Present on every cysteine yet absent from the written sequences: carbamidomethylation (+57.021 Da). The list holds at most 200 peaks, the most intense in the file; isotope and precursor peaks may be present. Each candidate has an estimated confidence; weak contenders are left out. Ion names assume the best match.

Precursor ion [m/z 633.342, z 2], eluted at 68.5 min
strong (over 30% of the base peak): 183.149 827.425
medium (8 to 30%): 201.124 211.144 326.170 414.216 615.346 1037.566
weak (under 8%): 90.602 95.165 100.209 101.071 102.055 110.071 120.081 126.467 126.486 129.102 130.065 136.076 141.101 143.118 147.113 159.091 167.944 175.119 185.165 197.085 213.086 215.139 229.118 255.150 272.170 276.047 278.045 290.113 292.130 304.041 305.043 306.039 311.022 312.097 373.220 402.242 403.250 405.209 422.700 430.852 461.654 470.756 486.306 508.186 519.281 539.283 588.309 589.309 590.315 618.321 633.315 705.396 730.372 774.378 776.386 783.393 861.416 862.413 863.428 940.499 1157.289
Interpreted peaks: 175.119 = y1 +R, 272.170 = y2 +P, 373.220 = y3 +T, 486.306 = y4 +L, 615.346 = y5 +E, 730.372 = y6 +D, 827.425 = y7 +P, 414.216 = y7++, 940.499 = y8 +I, 470.756 = y8++, 1037.566 = y9 +P, 519.281 = y9++, 229.118 = b2 +DL, 326.170 = b3 +P, 405.209 = y7-H2O++, 201.124 = a2, 183.149 = internal LP-CO, 211.144 = internal LP, 213.086 = internal PD, 215.139 = internal LT, 102.055 = imm. E
Rank 1: DLPIPDELTPR
Certainty: 99%
Formula: C56H92N14O19; Theoretical neutral mass: 1264.6663 Da; Bond coverage: 9 of 10; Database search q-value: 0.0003; Protein: Phosphoribosylaminoimidazole carboxylase (SMACR_02914, A0A8S9A0F3); Protein positions: 333-343; Organism: Sordaria macrospora; Neutral mass: 1264.669 Da

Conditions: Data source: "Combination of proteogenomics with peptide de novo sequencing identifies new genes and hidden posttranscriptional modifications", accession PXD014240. Sample organism: Sordaria macrospora. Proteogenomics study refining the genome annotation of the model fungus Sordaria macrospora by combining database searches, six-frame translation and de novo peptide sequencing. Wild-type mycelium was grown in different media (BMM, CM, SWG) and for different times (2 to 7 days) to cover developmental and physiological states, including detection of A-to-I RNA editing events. The sample: strain: R19027 (wild type); genotype: wild type; genome: PRJNA391581; material: mycelium; time: 7 days; medium: BMM liquid medium; method: trypsin digestion, pH 8. The peptides come from proteins digested with trypsin.